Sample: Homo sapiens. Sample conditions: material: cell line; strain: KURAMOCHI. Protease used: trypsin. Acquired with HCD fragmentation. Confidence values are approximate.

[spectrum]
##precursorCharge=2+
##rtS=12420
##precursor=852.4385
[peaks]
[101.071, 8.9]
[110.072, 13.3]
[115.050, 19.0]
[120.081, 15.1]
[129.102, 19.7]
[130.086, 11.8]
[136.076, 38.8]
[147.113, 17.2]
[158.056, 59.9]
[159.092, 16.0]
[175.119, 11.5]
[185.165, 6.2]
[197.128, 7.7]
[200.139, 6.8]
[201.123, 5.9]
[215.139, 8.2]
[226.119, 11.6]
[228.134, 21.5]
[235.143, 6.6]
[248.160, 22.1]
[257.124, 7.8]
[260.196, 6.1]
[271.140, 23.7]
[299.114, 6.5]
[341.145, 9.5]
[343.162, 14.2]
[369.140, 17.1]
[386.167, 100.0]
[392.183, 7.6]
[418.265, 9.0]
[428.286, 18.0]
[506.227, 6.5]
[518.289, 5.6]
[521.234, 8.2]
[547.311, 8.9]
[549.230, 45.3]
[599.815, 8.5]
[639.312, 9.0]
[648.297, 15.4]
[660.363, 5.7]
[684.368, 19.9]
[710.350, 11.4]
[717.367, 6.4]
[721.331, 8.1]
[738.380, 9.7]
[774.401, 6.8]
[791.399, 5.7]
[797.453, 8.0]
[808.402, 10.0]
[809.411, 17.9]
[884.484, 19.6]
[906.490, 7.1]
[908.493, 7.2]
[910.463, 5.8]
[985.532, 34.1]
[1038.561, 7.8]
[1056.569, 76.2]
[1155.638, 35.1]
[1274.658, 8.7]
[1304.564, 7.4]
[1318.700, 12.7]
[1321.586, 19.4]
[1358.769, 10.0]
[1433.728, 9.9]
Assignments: 147.11 is y1; 248.16 is y2; 418.27 is y4; 547.31 is y5; 684.37 is y6; 797.45 is y7; 884.48 is y8; 985.53 is y9; 1056.57 is y10; 1155.64 is y11; 1318.70 is y12; 1433.73 is y13; 717.37 is y13++; 158.06 is b1; 271.14 is b2; 386.17 is b3; 549.23 is b4; 648.30 is b5; 129.10 is y1-H2O; 130.09 is y1-NH3; 1038.56 is y10-H2O; 369.14 is b3-NH3; 521.23 is a4; 201.12 is internal SI; 392.18 is internal LDY; 110.07 is Imm-H; 136.08 is Imm-Y
Call: [+43.0058]-NLDYVATSIHEAVTK
Chance of being right: 0.99
Formula: C74H118N20O26; Matched intensity: 64%; Bonds covered: 13 of 14; Protein's organism: Homo sapiens; Neutral mass: 1702.862 Da; Order taken from the database: A12-V13